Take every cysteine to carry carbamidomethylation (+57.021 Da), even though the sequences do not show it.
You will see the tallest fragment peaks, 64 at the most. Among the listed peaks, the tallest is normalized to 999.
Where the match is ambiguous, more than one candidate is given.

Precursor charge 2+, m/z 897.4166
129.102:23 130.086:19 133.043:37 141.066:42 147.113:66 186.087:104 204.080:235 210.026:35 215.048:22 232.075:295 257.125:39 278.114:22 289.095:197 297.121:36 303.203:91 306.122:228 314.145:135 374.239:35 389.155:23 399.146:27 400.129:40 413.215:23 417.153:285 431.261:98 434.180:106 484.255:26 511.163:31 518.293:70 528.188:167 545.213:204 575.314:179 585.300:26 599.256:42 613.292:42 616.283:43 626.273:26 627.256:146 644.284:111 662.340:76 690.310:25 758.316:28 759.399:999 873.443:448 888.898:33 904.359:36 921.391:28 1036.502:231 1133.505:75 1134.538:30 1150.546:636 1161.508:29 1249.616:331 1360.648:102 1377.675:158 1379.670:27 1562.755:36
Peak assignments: 147.113 -> y1 +K | 303.203 -> y3 +GV | 374.239 -> y4 +A | 431.261 -> y5 +G | 518.293 -> y6 +S | 575.314 -> y7 +G | 662.340 -> y8 +S | 759.399 -> y9 +P | 873.443 -> y10 +N | 1036.502 -> y11 +Y | 1150.546 -> y12 +N | 1249.616 -> y13 +V | 1377.675 -> y14 +Q | 1562.755 -> y16 +GQ | 232.075 -> b2 +CA | 289.095 -> b3 +G | 417.153 -> b4 +Q | 545.213 -> b5 +Q | 644.284 -> b6 +V | 921.391 -> b8 +NY | 129.102 -> y1-H2O | 130.086 -> y1-NH3 | 1360.648 -> y14-NH3 | 399.146 -> b4-H2O | 400.129 -> b4-NH3 | 528.188 -> b5-NH3 | 626.273 -> b6-H2O | 627.256 -> b6-NH3 | 904.359 -> b8-NH3 | 133.043 -> a1 | 204.080 -> a2 | 616.283 -> a6 | 888.898 -> precursor-NH3 2+ | 186.087 -> int GQ | 257.125 -> int QQ | 278.114 -> int NY | 314.145 -> int GQQ | 413.215 -> int GQQV
Sequences that fit:
1. CAGQQVNYNPSGSGAGVK: near certain
Mods: only the fixed ones | Theoretical neutral mass: 1792.8162 Da | Share of listed intensity explained: 87% | Cleavages seen: 15 of 17 | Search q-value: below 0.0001 | Organism: Amycolatopsis mediterranei | Precursor neutral mass: 1792.819 Da | Residues the ladder does not order: C1-A2, G16-V17

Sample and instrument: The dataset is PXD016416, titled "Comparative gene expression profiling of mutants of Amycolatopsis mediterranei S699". Sample from Amycolatopsis mediterranei S699. Sample conditions: material: cells. The protease here was trypsin. MS instrument: Q Exactive.